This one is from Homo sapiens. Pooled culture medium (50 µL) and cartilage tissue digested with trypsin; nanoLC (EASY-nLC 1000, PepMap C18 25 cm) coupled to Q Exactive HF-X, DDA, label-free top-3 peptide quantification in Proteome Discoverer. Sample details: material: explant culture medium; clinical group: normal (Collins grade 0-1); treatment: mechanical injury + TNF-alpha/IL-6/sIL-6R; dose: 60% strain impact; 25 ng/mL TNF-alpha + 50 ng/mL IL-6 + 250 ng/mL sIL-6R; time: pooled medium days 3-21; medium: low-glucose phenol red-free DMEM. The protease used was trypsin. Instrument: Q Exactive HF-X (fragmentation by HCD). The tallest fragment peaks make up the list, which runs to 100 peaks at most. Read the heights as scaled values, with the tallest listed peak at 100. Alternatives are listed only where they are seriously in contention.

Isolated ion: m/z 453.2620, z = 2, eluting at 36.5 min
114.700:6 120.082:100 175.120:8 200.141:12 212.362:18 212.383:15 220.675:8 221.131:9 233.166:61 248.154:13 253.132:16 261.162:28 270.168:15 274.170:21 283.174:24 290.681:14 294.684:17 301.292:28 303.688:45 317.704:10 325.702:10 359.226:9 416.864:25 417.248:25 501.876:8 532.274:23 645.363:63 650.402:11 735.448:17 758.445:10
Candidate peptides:
1. FLLDLER, 99%
Intensity explained: 47% | Protein: A disintegrin and metalloproteinase with thrombospondin motifs 5 (ADAMTS5, Q9UNA0) | Protein's organism: Homo sapiens | Observed mass: 904.509 Da
Peak assignments: {"120.082": "imm F", "645.363": "y5", "233.166": "a2", "261.162": "b2", "417.248": "y3", "532.274": "y4", "758.445": "y6", "175.120": "y1"}